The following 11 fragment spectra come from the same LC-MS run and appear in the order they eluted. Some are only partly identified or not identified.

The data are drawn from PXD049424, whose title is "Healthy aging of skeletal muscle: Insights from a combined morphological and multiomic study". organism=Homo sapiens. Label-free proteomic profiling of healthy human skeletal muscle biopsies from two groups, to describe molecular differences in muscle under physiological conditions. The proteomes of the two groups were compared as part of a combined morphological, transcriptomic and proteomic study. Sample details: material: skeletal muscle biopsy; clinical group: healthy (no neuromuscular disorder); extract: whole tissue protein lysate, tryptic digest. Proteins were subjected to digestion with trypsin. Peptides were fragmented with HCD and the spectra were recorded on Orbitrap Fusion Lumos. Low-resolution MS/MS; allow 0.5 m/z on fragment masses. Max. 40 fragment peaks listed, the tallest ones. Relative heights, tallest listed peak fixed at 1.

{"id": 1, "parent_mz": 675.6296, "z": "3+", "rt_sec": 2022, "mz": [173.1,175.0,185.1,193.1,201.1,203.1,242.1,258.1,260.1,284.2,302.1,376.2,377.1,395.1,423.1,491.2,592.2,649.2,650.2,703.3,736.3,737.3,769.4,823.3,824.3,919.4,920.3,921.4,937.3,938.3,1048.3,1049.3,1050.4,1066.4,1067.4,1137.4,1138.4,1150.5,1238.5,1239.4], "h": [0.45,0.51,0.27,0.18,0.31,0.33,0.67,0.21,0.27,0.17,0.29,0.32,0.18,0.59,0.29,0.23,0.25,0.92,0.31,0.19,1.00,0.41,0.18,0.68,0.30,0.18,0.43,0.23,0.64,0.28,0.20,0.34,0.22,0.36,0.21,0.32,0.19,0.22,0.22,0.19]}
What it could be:
  DSGYYSLTAENSSGTDTQK isolated at M+1: 98%
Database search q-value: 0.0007 | Protein: Titin (TTN, Q8WZ42)
Marked peaks: 175.0 = a2 | 185.1 = b2-18 | 203.1 = b2 | 242.1 = b3-18 | 258.1 = y2-17 | 260.1 = b3 | 376.2 = y3 | 423.1 = b4 | 491.2 = y4 | 592.2 = y5 | 649.2 = y6 | 650.2 = y6 iso1 | 736.3 = y7 | 737.3 = y7 iso1 | 823.3 = y8 | 824.3 = y8 iso1 | 919.4 = y9-18 | 937.3 = y9 | 938.3 = y9 iso1 | 1048.3 = y10-18 | 1066.4 = y10 | 1067.4 = y10 iso1 | 1137.4 = y11 | 1138.4 = y11 iso1 | 1238.5 = y12 | 1239.4 = y12 iso1

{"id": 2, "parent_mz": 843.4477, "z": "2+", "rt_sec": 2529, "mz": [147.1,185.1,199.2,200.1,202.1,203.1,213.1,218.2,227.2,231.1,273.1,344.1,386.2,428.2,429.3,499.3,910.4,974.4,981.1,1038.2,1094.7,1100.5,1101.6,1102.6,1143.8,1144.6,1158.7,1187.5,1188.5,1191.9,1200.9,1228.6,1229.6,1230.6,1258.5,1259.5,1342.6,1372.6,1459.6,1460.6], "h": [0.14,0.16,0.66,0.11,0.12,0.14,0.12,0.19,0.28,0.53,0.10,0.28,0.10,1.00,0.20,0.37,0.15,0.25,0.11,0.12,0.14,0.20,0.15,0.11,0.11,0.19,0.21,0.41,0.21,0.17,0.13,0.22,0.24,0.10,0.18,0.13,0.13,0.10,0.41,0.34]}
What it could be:
  TEIISTDN[Deamidated]HTLLTVK: 35%
Marked peaks: 147.1 = y1 | 203.1 = a2 | 213.1 = b2-18 | 231.1 = b2 | 344.1 = b3 | 1229.6 = y11 | 1230.6 = y11 iso1 | 1342.6 = y12

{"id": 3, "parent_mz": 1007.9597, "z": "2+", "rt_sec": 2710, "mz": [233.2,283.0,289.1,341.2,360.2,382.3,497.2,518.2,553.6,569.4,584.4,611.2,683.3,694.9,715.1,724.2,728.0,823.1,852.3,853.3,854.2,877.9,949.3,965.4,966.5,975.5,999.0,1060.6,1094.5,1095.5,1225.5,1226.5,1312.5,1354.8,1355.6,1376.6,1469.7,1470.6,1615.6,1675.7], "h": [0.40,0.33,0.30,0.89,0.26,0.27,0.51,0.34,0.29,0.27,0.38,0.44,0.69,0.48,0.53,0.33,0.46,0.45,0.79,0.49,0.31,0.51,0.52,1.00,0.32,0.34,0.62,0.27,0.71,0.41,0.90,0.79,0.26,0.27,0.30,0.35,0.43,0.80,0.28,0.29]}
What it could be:
  MEGDLNEMEIQ[Deamidated]LNHANR: 35%
  MEGDLNEMEIQLNHANR isolated at M+1: 25%
  MEGDLN[Deamidated]EMEIQLNHANR: 25%
Marked peaks, taking the likeliest candidate: 233.2 = a2 | 289.1 = y2 | 360.2 = y3 | 497.2 = y4 | 611.2 = y5 | 724.2 = y6 | 877.9 = y15(2+) | 966.5 = y8 | 999.0 = parent-18(2+) | 1095.5 = y9 | 1355.6 = y11 | 1469.7 = y12

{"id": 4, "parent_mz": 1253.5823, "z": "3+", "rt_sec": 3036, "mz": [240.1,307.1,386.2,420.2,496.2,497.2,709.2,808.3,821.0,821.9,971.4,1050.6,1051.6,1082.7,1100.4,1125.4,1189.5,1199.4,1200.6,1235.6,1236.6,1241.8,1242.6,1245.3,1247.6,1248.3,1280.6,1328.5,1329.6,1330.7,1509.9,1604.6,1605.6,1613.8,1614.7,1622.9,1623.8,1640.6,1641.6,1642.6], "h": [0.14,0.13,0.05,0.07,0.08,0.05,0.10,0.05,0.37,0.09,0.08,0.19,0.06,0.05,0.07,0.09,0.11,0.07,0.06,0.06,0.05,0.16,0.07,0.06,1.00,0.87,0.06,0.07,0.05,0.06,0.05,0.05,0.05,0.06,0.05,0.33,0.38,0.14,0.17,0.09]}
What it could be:
  QQEKPEGAETTAATTN[Deamidated]GSLSDPSKEVEYVC[Carbamidomethyl]ELC[Carbamidomethyl]K isolated at M+1: 75%
  QQEKPEGAETTAATTNGSLSDPSKEVEYVC[Carbamidomethyl]ELC[Carbamidomethyl]K isolated at M+2: 15%
The 1 Da shift has two readings: isotope or deamidation.
Protein: LIM and cysteine-rich domains protein 1 (LMCD1, Q9NZU5)
Marked peaks, taking the likeliest candidate: 240.1 = b2-17 | 307.1 = y2 | 386.2 = b3 | 420.2 = y3 | 496.2 = b4-18 | 709.2 = y5 | 808.3 = y6 | 821.0 = y13(2+) | 971.4 = y7 | 1050.6 = y18(2+) or b21-18(2+) | 1100.4 = y8 | 1235.6 = y22-18(2+) | 1247.6 = parent-18(3+) | 1328.5 = y10 | 1330.7 = y24(2+) | 1509.9 = y28(2+) | 1613.8 = y30-18(2+) | 1622.9 = y30(2+) | 1640.6 = y13 or b16-18 | 1641.6 = b16-17 | 1642.6 = b16-17 iso1

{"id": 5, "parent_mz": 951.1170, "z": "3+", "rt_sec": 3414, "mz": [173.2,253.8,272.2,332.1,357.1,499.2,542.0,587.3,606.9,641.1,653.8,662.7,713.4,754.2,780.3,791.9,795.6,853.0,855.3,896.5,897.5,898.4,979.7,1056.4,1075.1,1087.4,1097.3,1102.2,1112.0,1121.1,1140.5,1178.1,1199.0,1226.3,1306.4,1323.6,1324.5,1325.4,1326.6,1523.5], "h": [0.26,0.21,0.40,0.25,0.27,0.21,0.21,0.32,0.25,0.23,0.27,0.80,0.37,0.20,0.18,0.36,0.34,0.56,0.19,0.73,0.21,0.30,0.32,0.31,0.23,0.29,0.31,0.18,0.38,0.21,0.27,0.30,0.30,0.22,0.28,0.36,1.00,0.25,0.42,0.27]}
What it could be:
  EAALNNQPMQVMAEPSN[Deamidated]EPSPALFHK: 15%
  EAALNNQPMQ[Deamidated]VMAEPSNEPSPALFHK: 10%
The fragments leave the site open.
Marked peaks, taking the likeliest candidate: 173.2 = a2 | 272.2 = b3 | 357.1 = a4 or y6(2+) | 499.2 = b5 | 662.7 = y12(2+) | 754.2 = y14-18(2+) or y14-17(2+) | 896.5 = y8 | 897.5 = y8 iso1 | 1056.4 = y19(2+) | 1097.3 = b10 | 1140.5 = y10 | 1324.5 = y12 | 1325.4 = y12 iso1 | 1326.6 = y24(2+)

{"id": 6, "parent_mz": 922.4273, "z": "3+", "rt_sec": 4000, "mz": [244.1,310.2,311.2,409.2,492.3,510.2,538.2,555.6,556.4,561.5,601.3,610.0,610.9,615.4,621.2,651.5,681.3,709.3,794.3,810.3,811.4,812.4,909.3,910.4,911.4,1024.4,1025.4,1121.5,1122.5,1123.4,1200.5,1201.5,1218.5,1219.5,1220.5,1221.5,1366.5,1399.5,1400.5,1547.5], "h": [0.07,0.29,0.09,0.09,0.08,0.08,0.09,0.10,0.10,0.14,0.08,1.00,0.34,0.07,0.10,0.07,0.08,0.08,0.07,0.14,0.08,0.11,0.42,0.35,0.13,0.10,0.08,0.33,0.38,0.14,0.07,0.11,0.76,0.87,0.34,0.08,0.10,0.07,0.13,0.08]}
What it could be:
  FSKEEVDQ[Deamidated]M[Oxidation]FAAFPPDVTGNLDYK: 70%
  FSKEEVDQM[Oxidation]FAAFPPDVTGN[Deamidated]LDYK: 5%
  FSKEEVDQM[Oxidation]FAAFPPDVTGNLDYK isolated at M+1: 5%
Protein: Myosin regulatory light chain 2, ventricular/cardiac muscle isoform (MYL2, P10916)
Marked peaks, taking the likeliest candidate: 310.2 = y2 | 409.2 = b7-18(2+) | 492.3 = b4 | 538.2 = y4 | 561.5 = y10(2+) | 610.0 = y11(2+) | 621.2 = b5 | 709.3 = y6 | 810.3 = y7 | 811.4 = y7 iso1 | 909.3 = y8 | 1024.4 = y9 | 1025.4 = y9 iso1 | 1121.5 = y10 | 1200.5 = y11-18 | 1201.5 = y11-17 | 1218.5 = y11 | 1219.5 = b22-18(2+) | 1400.5 = b12 | 1547.5 = b13

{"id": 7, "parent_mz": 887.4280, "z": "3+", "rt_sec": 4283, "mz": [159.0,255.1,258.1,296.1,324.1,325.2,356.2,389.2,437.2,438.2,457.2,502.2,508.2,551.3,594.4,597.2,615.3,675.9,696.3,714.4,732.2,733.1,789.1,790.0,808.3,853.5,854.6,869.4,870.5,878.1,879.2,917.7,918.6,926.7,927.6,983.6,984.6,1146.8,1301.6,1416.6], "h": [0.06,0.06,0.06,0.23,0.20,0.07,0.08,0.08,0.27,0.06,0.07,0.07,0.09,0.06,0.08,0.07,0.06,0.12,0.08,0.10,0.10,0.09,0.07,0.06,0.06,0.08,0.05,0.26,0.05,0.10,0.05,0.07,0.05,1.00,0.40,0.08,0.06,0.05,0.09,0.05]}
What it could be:
  C[Carbamidomethyl]YLAWNPPLQ[Deamidated]DGGANISHYIIEK: 35%
  C[Carbamidomethyl]YLAWNPPLQDGGANISHYIIEK isolated at M+1: 35%
  C[Carbamidomethyl]YLAWN[Deamidated]PPLQDGGANISHYIIEK: 25%
Protein: Titin (TTN, Q8WZ42)
Marked peaks, taking the likeliest candidate: 159.0 = imm W | 258.1 = y2-18 | 296.1 = a2 | 324.1 = b2 | 389.2 = y3 | 437.2 = b3 | 438.2 = b3 iso1 | 508.2 = b4 | 594.4 = y10(2+) | 808.3 = b6 | 869.4 = y16-18(2+) | 878.1 = y16(2+) or b16-17(2+) | 926.7 = y17(2+) | 1301.6 = y12

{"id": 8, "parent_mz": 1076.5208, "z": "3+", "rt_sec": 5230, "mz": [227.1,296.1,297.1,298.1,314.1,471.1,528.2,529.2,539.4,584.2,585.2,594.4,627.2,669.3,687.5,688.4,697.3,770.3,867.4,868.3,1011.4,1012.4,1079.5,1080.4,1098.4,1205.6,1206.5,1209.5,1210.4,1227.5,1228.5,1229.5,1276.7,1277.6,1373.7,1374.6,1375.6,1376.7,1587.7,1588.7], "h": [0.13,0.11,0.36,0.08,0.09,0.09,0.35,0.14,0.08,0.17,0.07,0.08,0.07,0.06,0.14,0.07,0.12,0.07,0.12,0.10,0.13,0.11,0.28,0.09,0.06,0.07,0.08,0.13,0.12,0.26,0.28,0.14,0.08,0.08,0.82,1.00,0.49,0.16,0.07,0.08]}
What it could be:
  IPEDEIWQSEPESVDVPAQPITTTFLER isolated at M+1: 40%
  IPEDEIWQSEPESVDVPAQ[Deamidated]PITTTFLER: 35%
Marked peaks, taking the likeliest candidate: 539.4 = y9(2+) | 584.2 = b5 | 585.2 = b5 iso1 | 594.4 = y10-18(2+) | 669.3 = a6 | 687.5 = y12(2+) | 697.3 = b6 | 867.4 = y7 | 1011.4 = b8 or b18(2+) | 1098.4 = b9 | 1205.6 = y10 | 1209.5 = b10-18 | 1227.5 = b10 | 1276.7 = y11 | 1277.6 = y11 iso1 | 1373.7 = y12 | 1587.7 = y14 | 1588.7 = y14 iso1

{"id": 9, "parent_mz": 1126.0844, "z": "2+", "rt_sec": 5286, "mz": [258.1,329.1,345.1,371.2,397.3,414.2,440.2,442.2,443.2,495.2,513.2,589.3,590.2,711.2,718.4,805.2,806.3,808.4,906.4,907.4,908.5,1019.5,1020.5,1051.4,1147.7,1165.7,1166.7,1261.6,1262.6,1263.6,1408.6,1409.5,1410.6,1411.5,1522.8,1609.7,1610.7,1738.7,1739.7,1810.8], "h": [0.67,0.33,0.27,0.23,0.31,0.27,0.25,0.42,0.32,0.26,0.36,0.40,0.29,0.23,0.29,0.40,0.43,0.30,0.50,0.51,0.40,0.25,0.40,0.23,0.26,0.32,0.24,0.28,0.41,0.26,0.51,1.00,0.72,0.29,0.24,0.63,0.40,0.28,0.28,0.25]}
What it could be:
  SGILAAESIFN[Deamidated]QLTSENLQSK: 55%
  SGILAAESIFNQLTSENLQSK isolated at M+1: 20%
  SGILAAESIFNQ[Deamidated]LTSENLQSK: 5%
Marked peaks, taking the likeliest candidate: 258.1 = b3 | 345.1 = y3-17 | 371.2 = b4 | 414.2 = a5 | 442.2 = b5 | 495.2 = b6-18 | 513.2 = b6 | 589.3 = y5 | 711.2 = b8-18 | 718.4 = y6 | 805.2 = y7 | 906.4 = y8 | 1019.5 = y9 | 1147.7 = y10 | 1262.6 = y11 | 1263.6 = y11 iso1 | 1409.5 = y12 | 1410.6 = y12 iso1 | 1522.8 = y13 | 1609.7 = y14 | 1610.7 = y14 iso1 | 1738.7 = y15 | 1739.7 = y15 iso1

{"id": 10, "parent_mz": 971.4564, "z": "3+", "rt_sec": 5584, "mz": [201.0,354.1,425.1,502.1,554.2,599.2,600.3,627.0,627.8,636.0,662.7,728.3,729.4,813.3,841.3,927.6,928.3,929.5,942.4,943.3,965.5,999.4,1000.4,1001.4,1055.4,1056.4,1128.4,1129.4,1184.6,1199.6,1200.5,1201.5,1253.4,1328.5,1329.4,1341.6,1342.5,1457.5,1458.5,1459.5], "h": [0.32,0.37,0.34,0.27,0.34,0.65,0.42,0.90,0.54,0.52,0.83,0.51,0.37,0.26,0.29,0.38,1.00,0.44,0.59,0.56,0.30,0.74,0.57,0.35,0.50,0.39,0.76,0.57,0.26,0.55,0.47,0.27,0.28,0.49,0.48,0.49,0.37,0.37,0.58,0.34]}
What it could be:
  QVEQ[Deamidated]EKSELQAALEEAEASLEHEEGK: 45%
  Q[Deamidated]VEQEKSELQAALEEAEASLEHEEGK: 35%
The fragments leave the site open.
Protein: Myosin-1 (MYH1, P12882)
Marked peaks, taking the likeliest candidate: 599.2 = y5 | 728.3 = y6 | 813.3 = b7-17 | 841.3 = y7 | 928.3 = y8 | 942.4 = b8-17 | 965.5 = parent-18(3+) | 999.4 = y9 | 1000.4 = y9 iso1 | 1055.4 = b9-17 | 1056.4 = b9-17 iso1 | 1128.4 = y10 | 1129.4 = y10 iso1 | 1199.6 = y11 | 1328.5 = y12 | 1329.4 = y12 iso1 | 1457.5 = y13

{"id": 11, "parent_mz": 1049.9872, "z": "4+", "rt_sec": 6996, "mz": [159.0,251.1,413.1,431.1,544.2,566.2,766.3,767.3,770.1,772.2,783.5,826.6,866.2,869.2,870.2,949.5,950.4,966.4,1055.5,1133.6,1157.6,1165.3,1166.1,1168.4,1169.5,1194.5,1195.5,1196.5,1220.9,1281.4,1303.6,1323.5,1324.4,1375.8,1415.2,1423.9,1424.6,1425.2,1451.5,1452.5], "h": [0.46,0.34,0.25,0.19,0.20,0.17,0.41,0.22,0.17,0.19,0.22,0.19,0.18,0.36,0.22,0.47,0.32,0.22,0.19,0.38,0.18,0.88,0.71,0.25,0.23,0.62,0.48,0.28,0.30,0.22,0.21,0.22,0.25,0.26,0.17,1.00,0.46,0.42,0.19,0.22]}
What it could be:
  DYWTYQGSFTTPPCEECIVWLLLKEPMTVSSDQMAK: 60%
Marked peaks: 159.0 = imm W | 251.1 = a2 | 566.2 = b4 | 766.3 = y7 | 767.3 = y7 iso1 | 966.4 = y9 | 1194.5 = y11 | 1195.5 = y11 iso1 | 1323.5 = y12 | 1375.8 = y24(2+) | 1415.2 = y25-18(2+) | 1423.9 = y25(2+) | 1451.5 = y13